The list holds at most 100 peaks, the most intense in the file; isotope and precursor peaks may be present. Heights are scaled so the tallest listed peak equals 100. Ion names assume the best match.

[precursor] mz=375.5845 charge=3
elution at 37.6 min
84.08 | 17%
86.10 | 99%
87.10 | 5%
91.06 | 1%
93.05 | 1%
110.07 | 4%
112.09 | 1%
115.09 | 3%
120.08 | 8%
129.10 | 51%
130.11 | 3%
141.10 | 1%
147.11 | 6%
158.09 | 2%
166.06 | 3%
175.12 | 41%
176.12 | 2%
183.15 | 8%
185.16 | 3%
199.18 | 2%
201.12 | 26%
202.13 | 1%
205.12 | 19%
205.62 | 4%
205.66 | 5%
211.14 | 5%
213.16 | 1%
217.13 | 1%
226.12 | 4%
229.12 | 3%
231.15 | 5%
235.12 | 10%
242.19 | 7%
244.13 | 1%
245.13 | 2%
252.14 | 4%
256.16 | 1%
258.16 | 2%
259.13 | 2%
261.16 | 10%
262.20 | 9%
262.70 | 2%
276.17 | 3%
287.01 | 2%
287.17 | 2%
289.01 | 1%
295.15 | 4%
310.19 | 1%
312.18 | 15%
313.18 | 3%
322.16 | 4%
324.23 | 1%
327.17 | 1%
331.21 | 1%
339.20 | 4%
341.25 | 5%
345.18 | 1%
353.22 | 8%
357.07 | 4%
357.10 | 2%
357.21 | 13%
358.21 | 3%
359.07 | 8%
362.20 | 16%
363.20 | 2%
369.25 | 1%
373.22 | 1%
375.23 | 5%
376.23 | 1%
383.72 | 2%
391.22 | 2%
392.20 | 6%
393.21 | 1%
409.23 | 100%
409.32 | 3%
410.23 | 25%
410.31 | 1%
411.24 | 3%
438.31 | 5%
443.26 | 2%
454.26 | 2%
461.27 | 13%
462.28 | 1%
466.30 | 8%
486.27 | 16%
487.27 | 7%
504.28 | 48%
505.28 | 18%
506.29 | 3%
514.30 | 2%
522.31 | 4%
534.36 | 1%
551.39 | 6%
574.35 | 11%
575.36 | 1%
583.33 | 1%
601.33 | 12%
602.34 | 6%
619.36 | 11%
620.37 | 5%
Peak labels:
y1: 147.11
y2: 261.16
y3: 362.20
y4: 461.27
y5: 574.35
b2: 242.19
b3: 341.25
b4: 438.31
b5: 551.39
y1-H2O: 129.10
y2-NH3: 244.13
y3-NH3: 345.18
y4-H2O: 443.26
b3-NH3: 324.23
b4-NH3^2: 211.14
b5-NH3: 534.36
a4: 410.31
imm. K-NH3: 84.08
imm. L/I: 86.10
imm. L/I 13C: 87.10
y1-H2O 13C: 130.11
y3 13C: 363.20
y4 13C: 462.28
y5 13C: 575.36
Likeliest peptide: IKVPILVTNK (0.99)
PTMs: none
Calculated mass: 1123.7329 Da
Mass error: -1.1 ppm
Cleavages seen: 8 of 9
From protein: U3 small nucleolar RNA-associated protein 18 (UTP18, P40362)
Species: Saccharomyces cerevisiae
Stretches of unproven order: I1-K2

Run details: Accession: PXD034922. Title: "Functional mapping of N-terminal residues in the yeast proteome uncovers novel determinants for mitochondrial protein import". Sample species: Saccharomyces cerevisiae. Recorded for this sample: strain: BY4741; material: cells; genotype: NAT3-protein A tagged; treatment: bait Nat3p (NatB); extract: IgG affinity purification of translating ribosomes (sel-TRAP). The enzyme used for digestion was trypsin. Instrument: Q Exactive; fragmentation: HCD.